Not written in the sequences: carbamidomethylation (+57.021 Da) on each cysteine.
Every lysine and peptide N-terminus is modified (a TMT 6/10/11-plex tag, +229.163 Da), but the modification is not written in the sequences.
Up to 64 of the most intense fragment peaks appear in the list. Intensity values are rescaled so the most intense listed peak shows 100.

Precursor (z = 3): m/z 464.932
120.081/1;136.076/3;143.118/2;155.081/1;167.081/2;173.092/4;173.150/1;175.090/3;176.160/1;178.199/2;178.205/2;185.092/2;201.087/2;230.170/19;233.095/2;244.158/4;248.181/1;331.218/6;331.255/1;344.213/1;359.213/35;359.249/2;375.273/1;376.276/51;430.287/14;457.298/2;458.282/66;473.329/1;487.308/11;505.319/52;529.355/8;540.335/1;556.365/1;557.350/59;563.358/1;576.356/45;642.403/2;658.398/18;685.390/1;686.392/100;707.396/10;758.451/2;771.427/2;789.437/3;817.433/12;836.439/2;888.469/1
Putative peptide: EVVEMAEK
Estimated probability: 99%
PTMs: only the fixed ones; Elemental formula: C55[13C]8H107N11[15N]2O19S; Calculated monoisotopic mass: 1391.7736 Da; Backbone bonds with an ion: 7 of 7; Taxon: Mus musculus
Ions assigned:
686.392,b4
458.282,b2
557.350,b3
505.319,y2
376.276,y1
576.356,y3
359.213,b1
230.170,intact tag
658.398,a4
430.287,a2
817.433,b5
487.308,y2-H2O
707.396,y4
529.355,a3
331.218,a1
244.158,y2-H2O++
173.092,internal-AE-CO
789.437,a5
201.087,internal-AE
836.439,y5
359.249,y1-NH3
888.469,b6

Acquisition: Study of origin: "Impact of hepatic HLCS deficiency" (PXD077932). The biological material was derived from Mus musculus. Experimental condition: run type: fraction series; material: liver; genotype: Hlcs floxed; time: 24 h fasted; tmt mix: eGFP-injected control and iCre-injected Hlcs liver knockout; fraction: 17. Enzymatic digestion was performed using trypsin. Spectra were acquired by HCD fragmentation; the instrument was Orbitrap Fusion Lumos.